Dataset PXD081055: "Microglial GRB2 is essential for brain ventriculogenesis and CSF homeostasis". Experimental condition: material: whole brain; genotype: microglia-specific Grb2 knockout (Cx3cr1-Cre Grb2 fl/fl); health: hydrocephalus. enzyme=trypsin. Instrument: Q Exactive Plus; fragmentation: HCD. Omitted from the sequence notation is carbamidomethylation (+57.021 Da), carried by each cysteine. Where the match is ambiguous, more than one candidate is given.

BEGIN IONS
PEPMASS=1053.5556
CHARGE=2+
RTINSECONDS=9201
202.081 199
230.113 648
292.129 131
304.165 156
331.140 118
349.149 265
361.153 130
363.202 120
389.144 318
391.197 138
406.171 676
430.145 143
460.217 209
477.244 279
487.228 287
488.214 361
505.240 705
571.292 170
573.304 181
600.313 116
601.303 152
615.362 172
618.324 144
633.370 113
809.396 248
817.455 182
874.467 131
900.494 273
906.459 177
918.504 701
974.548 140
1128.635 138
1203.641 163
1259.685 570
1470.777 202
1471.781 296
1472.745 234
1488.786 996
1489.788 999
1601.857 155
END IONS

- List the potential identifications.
  NSFGVIPSTPLAIHTPLMPN
ID confidence: 99%

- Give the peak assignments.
  - 1489.788: y14 iso1
- 1488.786: y14
- 505.240: b5
- 406.171: b4
- 230.113: y2
- 488.214: b5-NH3
- 389.144: b4-NH3
- 1471.781: y14-H2O iso1
- 487.228: b5-H2O
- 477.244: a5
- 349.149: b3
- 809.396: y7
- 1470.777: y14-H2O
- 202.081: b2
- 571.292: y5
- 304.165: int FGV
- 1601.857: y15
- 601.303: b6-NH3
- 618.324: b6
- 391.197: int SFGV
- 292.129: int SFG
- 361.153: y3
- 331.140: b3-H2O
- 600.313: b6-H2O
- 633.370: int PLAIHT

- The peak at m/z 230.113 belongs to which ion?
  Assignment for m/z 230.113: y2, i.e. the last 2 residues (PN), charge 1+.

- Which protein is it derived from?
  AP-2 complex subunit beta (Ap2b1, Q9DBG3), residues 760 to 779.

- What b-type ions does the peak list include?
  b2, b3, b4, b5 and b6.